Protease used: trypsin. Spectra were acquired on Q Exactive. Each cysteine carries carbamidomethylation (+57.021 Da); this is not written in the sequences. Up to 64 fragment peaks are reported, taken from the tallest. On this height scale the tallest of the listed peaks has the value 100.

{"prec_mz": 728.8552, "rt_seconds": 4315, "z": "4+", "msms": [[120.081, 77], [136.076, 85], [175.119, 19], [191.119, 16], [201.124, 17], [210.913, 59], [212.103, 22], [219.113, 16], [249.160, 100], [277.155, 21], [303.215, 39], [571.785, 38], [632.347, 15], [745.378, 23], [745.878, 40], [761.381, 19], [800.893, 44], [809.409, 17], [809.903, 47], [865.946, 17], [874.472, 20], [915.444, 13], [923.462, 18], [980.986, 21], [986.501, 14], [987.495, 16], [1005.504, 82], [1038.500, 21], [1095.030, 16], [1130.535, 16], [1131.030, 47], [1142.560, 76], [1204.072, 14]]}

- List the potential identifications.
  IYGTAFANDNDLQAYLHMLEEAEKR (secure, 99%)

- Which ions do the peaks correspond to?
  [(175.119, "y1"), (303.215, "y2"), (761.381, "y6"), (874.472, "y7"), (1005.504, "y8"), (1142.560, "y9"), (571.785, "y9^2"), (745.378, "y12^2"), (809.409, "y13^2"), (865.946, "y14^2"), (923.462, "y15^2"), (1095.030, "y18^2"), (1130.535, "y19^2"), (1204.072, "y20^2"), (277.155, "b2"), (987.495, "y8-H2O"), (800.893, "y13-NH3^2"), (249.160, "a2"), (191.119, "AF-CO internal"), (219.113, "AF internal"), (120.081, "imm. F"), (136.076, "imm. Y"), (745.878, "y12^2 M+1")]